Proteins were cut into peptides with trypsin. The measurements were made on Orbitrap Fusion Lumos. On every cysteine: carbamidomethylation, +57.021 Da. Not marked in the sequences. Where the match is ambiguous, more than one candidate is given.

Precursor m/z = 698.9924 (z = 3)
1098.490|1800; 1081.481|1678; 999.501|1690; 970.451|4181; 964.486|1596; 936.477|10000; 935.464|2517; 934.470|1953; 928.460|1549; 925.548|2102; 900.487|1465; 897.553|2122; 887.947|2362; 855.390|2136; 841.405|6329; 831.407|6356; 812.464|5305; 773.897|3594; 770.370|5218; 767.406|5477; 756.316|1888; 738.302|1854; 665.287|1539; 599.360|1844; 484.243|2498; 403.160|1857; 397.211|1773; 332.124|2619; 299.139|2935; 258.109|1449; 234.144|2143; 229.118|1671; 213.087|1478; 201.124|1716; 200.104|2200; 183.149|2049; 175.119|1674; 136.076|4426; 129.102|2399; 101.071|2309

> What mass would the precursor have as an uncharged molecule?
2093.955 Da, calculated as (m/z − 1.00728) × 3.

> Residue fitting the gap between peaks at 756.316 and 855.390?
For a gap of 99.074, the match is valine (V), with residue mass 99.068.

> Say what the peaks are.
101.071: imm(Q)
129.102: y1-H2O+
136.076: imm(Y)
234.144: y2+
299.139: a2+
397.211: y3+
484.243: y4+
738.302: b6-H2O+
756.316: b6+
770.370: y7+
841.405: y8+
855.390: b7+
970.451: y9+
1081.481: y10-NH3+
1098.490: y10+

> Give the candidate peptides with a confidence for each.
YYQDSVVAAQEAASQSYSK
Conf.: high